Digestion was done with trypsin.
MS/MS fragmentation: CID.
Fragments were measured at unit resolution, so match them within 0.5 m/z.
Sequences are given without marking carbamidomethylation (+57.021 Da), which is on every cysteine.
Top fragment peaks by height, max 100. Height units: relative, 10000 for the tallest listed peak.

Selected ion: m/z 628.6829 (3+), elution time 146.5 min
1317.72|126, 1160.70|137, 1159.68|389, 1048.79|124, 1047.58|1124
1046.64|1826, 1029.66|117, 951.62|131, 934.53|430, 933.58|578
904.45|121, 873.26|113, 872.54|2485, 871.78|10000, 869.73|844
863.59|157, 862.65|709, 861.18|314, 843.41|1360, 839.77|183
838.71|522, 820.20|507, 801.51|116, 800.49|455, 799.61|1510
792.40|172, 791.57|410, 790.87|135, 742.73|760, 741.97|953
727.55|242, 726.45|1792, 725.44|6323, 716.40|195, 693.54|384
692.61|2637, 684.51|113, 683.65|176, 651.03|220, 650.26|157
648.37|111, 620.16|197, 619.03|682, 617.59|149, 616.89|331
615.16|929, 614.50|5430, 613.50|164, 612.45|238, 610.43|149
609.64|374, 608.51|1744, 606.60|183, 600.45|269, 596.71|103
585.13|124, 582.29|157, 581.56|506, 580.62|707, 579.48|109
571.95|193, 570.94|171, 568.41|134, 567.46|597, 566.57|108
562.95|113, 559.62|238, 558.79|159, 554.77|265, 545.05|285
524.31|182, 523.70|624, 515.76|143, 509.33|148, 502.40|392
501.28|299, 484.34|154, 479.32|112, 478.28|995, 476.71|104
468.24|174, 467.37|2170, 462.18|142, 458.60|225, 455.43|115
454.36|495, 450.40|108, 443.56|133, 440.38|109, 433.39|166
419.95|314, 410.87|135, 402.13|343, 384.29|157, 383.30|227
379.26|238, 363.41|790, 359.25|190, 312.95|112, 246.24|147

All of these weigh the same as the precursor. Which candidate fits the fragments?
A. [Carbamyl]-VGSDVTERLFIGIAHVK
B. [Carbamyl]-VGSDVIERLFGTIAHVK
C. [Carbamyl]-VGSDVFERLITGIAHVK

Result: C, [Carbamyl]-VGSDVFERLITGIAHVK.

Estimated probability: 0.85
Peak identities: 363.41 y7++ | 383.30 y3+ | 402.13 b4+ | 419.95 y8++ | 454.36 y4+ | 455.43 y4+ iso1 | 467.37 b8++ or y9-H2O++ | 501.28 b5+ | 567.46 y5+ | 568.41 y5+ iso1 | 580.62 b10++ | 619.03 y11++ | 692.61 y12++ | 725.44 y7+ | 726.45 y7+ iso1 | 741.97 y13++ | 799.61 y14++ | 820.20 b15++ | 838.71 y8+ | 839.77 y8+ iso1 | 843.41 y15++ | 862.65 y16-H2O++ | 869.73 b16++ | 871.78 y16++ | 933.58 b8+ | 934.53 b8+ iso1 | 1046.64 b9+ | 1047.58 b9+ iso1 | 1159.68 b10+ | 1160.70 b10+ iso1